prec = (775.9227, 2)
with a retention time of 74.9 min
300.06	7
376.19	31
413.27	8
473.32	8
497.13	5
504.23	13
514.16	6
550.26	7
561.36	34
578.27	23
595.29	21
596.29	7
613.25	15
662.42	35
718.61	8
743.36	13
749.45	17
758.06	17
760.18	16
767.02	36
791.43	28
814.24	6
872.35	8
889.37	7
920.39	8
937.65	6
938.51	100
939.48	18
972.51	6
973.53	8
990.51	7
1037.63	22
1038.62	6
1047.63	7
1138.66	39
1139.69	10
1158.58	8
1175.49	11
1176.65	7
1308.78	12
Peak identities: y1 +K(tmt) at 376.19, y2 +Q at 504.23, y3 +G at 561.36, y4 +T at 662.42, y5 +E at 791.43, y6 +F at 938.51, y7 +V at 1037.63, y8 +T at 1138.66, y10 +GL at 1308.78, b3 +NQG at 300.06, b4 +L at 413.27, b5 +T at 514.16, b6 +V at 613.25, b7 +F at 760.18, b8 +E at 889.37, b9 +T at 990.51, b10 +G at 1047.63, b11 +Q at 1175.49, y6-H2O at 920.39, b5-NH3 at 497.13, b6-H2O at 595.29, b7-NH3 at 743.36, b8-NH3 at 872.35, b9-H2O at 972.51, b9-NH3 at 973.53, b11-NH3 at 1158.58, p-H2O++ at 767.02, y6 isotope at 939.48, y7 isotope at 1038.62, y8 isotope at 1139.69, b11 isotope at 1176.65
Peptide: NQGLTVFETGQK(tmt)
Confidence in the match: 0.99
PTMs: a TMT 6/10/11-plex tag on K12
Explained intensity: 85%
Backbone bonds with an ion: 10 of 11
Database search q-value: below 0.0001
From protein: Pre-mRNA-processing factor 17 (CDC40, O60508)
Residues: 162-173
Observed mass: 1549.831 Da
Order not fixed by the main ion series: N1-Q2

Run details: Sample origin: Homo sapiens. Sample details: strain: SH-SY5Y; material: cell lysate; extract: streptavidin enrichment of probe-labelled proteins. Digestion: trypsin. Tandem mass spectra were obtained on Orbitrap Fusion Lumos by means of CID fragmentation. Fragment masses are of low resolution, good to about 0.5 m/z.